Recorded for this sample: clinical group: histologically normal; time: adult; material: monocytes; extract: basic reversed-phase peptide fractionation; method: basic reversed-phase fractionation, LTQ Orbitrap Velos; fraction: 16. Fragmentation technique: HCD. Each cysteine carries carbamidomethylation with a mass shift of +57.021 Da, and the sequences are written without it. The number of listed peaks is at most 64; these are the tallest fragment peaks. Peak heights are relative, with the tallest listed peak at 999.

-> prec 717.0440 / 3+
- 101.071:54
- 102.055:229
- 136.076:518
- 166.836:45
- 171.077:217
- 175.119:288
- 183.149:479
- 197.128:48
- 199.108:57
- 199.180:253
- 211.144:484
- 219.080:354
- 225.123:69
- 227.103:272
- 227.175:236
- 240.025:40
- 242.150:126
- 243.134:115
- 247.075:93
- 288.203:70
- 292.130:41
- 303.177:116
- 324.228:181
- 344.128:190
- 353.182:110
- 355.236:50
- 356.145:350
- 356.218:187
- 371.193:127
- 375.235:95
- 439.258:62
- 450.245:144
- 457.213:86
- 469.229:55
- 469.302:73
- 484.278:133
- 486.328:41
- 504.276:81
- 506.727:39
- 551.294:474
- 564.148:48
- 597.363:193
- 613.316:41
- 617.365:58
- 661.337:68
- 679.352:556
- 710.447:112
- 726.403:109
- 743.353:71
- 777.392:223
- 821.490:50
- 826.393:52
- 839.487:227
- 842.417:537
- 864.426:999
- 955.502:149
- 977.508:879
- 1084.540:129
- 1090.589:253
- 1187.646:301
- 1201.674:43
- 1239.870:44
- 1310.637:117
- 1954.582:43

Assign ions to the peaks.
y5 = 679.35; y6 = 842.42; Imm-Y = 136.08; y4 = 551.29; int EPE = 356.15; y1 = 175.12; a2 = 199.18; b2 = 227.18; Imm-E = 102.06; b7 = 839.49; b5 = 597.36; b3 = 356.22; y7 = 955.50; y3 = 450.25; int LELQ = 484.28; y8 = 1084.54; int ELQ = 371.19; y10 = 1310.64; y2 = 303.18; b6 = 710.45; int ELQ-H2O = 353.18; b4 = 469.30; y5-H2O = 661.34; int LEPE = 469.23; Imm-Q = 101.07; int LQL = 355.24

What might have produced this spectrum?
#1 LLELQLEPEELYQTFQR, very strong

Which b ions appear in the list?
b2, b3, b4, b5, b6 and b7.